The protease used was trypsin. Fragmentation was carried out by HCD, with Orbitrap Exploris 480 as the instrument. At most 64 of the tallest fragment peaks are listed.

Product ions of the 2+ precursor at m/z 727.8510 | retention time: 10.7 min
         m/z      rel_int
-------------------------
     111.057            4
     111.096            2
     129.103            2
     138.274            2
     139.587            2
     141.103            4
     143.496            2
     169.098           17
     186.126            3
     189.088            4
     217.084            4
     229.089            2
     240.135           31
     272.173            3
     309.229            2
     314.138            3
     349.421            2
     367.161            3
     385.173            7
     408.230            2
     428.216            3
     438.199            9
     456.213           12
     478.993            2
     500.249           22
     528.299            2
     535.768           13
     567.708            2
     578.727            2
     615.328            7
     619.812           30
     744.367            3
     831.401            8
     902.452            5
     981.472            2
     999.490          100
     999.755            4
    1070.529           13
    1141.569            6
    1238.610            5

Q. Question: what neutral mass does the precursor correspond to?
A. Multiplying (m/z − 1.00728) by 2 gives a neutral mass of 1453.687 Da.

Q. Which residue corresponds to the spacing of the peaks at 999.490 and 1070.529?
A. The match is alanine (A): gap 71.039, residue mass 71.037.

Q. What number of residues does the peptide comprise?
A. It has 15 residues.

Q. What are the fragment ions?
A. 141.103 [PA-CO internal], 169.098 [PA internal], 189.088 [a2], 217.084 [b2], 240.135 [PAA internal], 272.173 [y2], 314.138 [b3], 367.161 [b4-H2O], 385.173 [b4], 428.216 [a5], 438.199 [b5-H2O], 456.213 [b5], 500.249 [y10(2+)], 528.299 [y5], 535.768 [y11(2+)], 615.328 [y6], 619.812 [y13(2+)], 744.367 [y7], 831.401 [y8], 981.472 [y10-H2O], 999.490 [y10], 1070.529 [y11], 1141.569 [y12], 1238.610 [y13]

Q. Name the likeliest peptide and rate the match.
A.
1. SEPAAPASESGQAPR (0.99)

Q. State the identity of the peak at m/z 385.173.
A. Identity of m/z 385.173: b4 - the first 4 residues (SEPA), charge 1+.